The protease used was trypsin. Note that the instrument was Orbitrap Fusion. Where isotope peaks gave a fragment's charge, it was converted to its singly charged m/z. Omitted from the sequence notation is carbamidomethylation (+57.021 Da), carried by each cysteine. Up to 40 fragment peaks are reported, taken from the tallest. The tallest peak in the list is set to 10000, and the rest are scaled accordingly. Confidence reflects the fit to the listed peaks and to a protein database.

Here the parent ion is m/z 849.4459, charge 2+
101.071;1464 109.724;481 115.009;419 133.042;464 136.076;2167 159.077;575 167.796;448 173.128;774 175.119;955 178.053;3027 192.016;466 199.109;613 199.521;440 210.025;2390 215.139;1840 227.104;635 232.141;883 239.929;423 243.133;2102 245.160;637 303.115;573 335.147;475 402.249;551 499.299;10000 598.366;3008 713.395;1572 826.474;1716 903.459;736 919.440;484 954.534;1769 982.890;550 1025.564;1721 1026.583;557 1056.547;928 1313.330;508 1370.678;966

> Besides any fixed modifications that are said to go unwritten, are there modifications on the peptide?
No, there is none to report.

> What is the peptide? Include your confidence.
LEASGSQAQLDVPGLGR
Certainty: secure, 99%
Runners-up: -

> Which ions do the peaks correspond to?
175.12 (y1) | 232.14 (y2) | 402.25 (y4) | 499.30 (y5) | 598.37 (y6) | 713.40 (y7) | 826.47 (y8) | 954.53 (y9) | 1025.56 (y10) | 243.13 (b2) | 215.14 (a2) | 159.08 (internal-AS) | 101.07 (immonium Q)

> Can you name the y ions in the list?
y1, y2, y4, y5, y6, y7, y8, y9 and y10.

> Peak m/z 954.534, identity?
m/z 954.534 is y9: the last 9 residues (QLDVPGLGR), charge 1+.

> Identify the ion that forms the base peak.
Ion y5 is the peak at m/z 499.299: the last 5 residues (PGLGR), charge 1+.